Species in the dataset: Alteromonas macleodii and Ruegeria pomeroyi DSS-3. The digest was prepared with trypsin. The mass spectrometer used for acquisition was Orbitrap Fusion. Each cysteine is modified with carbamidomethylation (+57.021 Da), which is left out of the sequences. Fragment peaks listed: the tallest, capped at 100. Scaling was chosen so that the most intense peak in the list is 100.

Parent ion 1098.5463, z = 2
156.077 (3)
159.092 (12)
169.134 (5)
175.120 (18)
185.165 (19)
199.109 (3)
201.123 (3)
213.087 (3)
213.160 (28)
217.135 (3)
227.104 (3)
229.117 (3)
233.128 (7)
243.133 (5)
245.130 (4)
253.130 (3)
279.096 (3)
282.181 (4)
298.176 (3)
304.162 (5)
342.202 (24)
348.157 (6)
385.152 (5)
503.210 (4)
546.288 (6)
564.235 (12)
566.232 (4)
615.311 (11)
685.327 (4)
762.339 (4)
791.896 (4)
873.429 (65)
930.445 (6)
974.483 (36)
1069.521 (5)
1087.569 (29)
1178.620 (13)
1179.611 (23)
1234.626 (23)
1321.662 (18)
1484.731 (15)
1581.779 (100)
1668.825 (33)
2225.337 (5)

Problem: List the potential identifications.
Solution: VLEWSPYSFLTPTEIEER
Confidence: very strong

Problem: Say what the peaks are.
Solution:
1581.78  y13
873.43  y7
974.48  y8
1668.83  y14
1087.57  y9
213.16  b2
342.20  b3
1234.63  y10
185.17  a2
175.12  y1
1321.66  y11
1484.73  y12
159.09  imm W
615.31  b5
348.16  int(SPY)
546.29  y4
304.16  y2
243.13  int(LE)
199.11  int(TP)